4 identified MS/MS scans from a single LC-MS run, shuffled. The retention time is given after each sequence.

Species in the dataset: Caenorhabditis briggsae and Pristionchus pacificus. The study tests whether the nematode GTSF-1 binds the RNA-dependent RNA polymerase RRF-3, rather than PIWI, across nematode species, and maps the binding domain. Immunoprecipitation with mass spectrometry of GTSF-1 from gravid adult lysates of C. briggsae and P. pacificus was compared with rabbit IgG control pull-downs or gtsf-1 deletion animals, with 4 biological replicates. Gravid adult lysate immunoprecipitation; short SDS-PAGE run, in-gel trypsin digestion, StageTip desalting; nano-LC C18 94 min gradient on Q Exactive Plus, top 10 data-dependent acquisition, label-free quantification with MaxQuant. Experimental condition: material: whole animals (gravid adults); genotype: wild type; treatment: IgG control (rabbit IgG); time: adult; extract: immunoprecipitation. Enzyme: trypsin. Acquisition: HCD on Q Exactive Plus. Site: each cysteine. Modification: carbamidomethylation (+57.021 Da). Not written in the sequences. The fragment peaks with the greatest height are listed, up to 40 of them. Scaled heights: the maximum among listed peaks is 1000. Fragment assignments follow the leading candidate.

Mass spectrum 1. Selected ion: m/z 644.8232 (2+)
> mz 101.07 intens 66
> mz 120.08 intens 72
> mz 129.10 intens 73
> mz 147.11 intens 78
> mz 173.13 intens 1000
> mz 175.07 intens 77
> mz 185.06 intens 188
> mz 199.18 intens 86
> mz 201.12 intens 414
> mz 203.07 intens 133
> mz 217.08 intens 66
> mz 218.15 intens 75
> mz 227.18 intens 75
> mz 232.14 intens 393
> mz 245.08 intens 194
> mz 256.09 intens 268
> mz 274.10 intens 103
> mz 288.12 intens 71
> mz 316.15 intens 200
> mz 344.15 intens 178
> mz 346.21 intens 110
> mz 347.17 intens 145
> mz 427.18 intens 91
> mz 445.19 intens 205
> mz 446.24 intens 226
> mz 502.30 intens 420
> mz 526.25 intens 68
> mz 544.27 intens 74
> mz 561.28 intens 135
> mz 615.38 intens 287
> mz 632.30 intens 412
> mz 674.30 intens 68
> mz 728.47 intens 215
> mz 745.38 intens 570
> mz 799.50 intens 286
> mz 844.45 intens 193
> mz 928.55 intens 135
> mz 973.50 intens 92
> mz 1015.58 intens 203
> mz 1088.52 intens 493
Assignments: y(2) +GR 232.14, y(3) +N(deam) 347.17, y(4) +V 446.24, y(6) +AD 632.30, y(7) +L 745.38, y(8) +V 844.45, y(9) +E 973.50, y(10) +D 1088.52, b(2) +TV 201.12, b(3) +D 316.15, b(4) +E 445.19, b(4)-H2O 427.18, b(5)-H2O 526.25, a(2) 173.13, internal-DE-CO 217.08, internal-DE 245.08, internal-VDE 344.15
Possible peptides:
1. TVDEVLADVN(deam)GR: 99%
Elution time: 65.5 minutes

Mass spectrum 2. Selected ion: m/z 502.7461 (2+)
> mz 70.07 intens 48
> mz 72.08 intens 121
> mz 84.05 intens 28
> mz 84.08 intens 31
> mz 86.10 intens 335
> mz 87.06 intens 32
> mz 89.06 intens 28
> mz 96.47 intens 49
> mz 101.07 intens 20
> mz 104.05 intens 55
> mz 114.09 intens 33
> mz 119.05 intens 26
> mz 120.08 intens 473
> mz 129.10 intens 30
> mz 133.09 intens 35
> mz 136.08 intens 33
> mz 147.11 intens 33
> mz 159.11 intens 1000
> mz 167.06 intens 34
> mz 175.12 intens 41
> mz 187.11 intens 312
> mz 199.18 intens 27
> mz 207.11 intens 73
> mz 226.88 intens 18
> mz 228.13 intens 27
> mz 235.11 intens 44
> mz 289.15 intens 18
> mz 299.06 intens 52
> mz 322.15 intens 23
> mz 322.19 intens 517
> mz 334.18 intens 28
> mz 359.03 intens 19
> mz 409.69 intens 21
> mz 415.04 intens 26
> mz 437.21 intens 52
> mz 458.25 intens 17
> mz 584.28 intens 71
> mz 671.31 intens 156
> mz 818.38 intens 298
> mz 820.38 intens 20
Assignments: y(1) +R 175.12, y(2) +F 322.19, y(3) +N(deam) 437.21, y(4) +F 584.28, y(5) +S 671.31, y(6) +F 818.38, y(6)^2 409.69, b(2) +SV 187.11, b(3) +F 334.18, a(2) 159.11, internal-FS-CO 207.11, internal-FS 235.11, Imm-V 72.08, Imm-F 120.08
Possible peptides:
1. SVFSFN(deam)FR: 99%
Elution time: 83.9 minutes

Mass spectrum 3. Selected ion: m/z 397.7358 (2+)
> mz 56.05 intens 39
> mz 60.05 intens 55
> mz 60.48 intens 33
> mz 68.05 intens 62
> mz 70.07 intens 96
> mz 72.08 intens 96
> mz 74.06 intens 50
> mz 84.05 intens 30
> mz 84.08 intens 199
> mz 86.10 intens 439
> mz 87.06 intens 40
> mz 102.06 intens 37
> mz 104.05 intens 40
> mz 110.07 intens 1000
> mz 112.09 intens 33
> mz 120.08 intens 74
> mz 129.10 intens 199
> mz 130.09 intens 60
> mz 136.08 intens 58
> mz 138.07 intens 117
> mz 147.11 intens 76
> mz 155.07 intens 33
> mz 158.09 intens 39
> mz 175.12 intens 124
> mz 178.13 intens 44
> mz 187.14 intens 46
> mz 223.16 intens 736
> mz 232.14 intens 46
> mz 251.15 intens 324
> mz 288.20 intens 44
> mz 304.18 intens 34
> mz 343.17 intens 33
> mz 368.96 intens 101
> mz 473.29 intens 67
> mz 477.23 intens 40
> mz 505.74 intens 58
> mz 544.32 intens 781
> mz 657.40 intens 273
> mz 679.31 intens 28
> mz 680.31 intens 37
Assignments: y(1) +R 175.12, y(4) +INA 473.29, y(5) +A 544.32, y(6) +I 657.40, b(2) +HI 251.15, y(1)-NH3 158.09, y(3)-NH3 343.17, b(3)-H2O 304.18, a(2) 223.16, Imm-L/I 86.10, Imm-N 87.06, Imm-H 110.07, Imm-R-NH3 112.09
Possible peptides:
1. HIAINAR: 90%
2. LHAIQGR: 5%
Elution time: 21.1 minutes

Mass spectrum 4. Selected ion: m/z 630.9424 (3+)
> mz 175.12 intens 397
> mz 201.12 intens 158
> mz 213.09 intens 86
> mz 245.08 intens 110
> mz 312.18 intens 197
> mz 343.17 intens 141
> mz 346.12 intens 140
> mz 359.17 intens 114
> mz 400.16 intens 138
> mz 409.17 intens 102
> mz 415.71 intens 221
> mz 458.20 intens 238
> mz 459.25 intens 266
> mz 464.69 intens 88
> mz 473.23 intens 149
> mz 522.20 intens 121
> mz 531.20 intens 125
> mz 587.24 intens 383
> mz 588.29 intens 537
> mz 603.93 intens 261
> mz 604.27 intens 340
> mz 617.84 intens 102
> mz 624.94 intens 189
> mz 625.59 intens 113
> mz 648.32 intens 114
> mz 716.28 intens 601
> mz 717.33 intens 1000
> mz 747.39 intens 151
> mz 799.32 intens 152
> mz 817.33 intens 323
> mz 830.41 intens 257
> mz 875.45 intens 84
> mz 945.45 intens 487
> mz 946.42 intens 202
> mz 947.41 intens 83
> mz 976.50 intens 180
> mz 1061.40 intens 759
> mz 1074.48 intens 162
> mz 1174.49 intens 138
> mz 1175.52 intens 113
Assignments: y(1) +R 175.12, y(2) +H 312.18, y(3) +F 459.25, y(4) +E 588.29, y(5) +E 717.33, y(5)^2 359.17, y(6) +I 830.41, y(6)^2 415.71, y(7) +D 945.45, y(7)^2 473.23, y(8) +E 1074.48, b(3) +RAD 343.17, b(4) +N(deam) 458.20, b(5) +E 587.24, b(6) +E 716.28, b(7) +T 817.33, b(7)^2 409.17, b(9) +ED 1061.40, b(9)^2 531.20, b(10) +I 1174.49, b(7)-H2O 799.32, b(7)-H2O^2 400.16, b(8)-H2O^2 464.69, b(9)-H2O^2 522.20, precursor-H2O^3 624.94, internal-N(deam)E 245.08, internal-TED 346.12
Possible peptides:
1. RADN(deam)EETEDIEEFHR: 98%
Elution time: 48.1 minutes